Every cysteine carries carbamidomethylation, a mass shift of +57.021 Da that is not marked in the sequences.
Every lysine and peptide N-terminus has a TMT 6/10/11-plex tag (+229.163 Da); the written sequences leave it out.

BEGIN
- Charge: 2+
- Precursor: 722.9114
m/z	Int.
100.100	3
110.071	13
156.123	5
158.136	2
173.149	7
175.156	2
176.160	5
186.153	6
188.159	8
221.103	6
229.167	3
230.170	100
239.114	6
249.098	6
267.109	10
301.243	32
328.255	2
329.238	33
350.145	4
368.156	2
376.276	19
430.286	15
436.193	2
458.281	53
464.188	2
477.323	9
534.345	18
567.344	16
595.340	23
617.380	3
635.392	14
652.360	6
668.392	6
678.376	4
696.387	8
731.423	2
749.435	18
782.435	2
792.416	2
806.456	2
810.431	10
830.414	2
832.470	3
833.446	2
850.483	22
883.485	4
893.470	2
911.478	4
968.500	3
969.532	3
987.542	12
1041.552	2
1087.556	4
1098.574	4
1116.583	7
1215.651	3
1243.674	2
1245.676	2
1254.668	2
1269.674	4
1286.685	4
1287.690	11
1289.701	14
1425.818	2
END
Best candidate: VEHTNTGTK (confident, 99%)
Formula: C56[13C]8H107N15[15N]2O20; Calculated monoisotopic mass: 1443.8087 Da; Error: -0.3 ppm; Explained intensity: 82%; Bonds covered: 8 of 8; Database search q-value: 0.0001; Source protein: Glycogen phosphorylase, liver form (PYGL, P06737); Position in protein: 207-215
What each peak is: 110.071 [H immonium]; 221.103 [internal HT-H2O]; 230.170 [whole tag]; 239.114 [internal HT]; 249.098 [internal EH-H2O]; 267.109 [internal EH]; 301.243 [a1]; 329.238 [b1]; 350.145 [internal EHT-H2O]; 368.156 [internal EHT]; 376.276 [y1]; 430.286 [a2]; 458.281 [b2]; 477.323 [y2]; 534.345 [y3]; 567.344 [a3]; 595.340 [b3]; 617.380 [y4-H2O]; 635.392 [y4]; 668.392 [a4]; 678.376 [b4-H2O]; 696.387 [b4]; 731.423 [y5-H2O]; 749.435 [y5]; 782.435 [a5]; 792.416 [b5-H2O]; 810.431 [b5]; 832.470 [y6-H2O]; 850.483 [y6]; 883.485 [a6]; 893.470 [b6-H2O]; 911.478 [b6]; 968.500 [b7]; 969.532 [y7-H2O]; 987.542 [y7]; 1098.574 [y8-H2O]; 1116.583 [y8]

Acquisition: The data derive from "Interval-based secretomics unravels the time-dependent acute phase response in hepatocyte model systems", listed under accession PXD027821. The material is from Homo sapiens. Experimental condition: material: secretome (cell culture supernatant). Protease for the digest: trypsin. The data come from Q Exactive.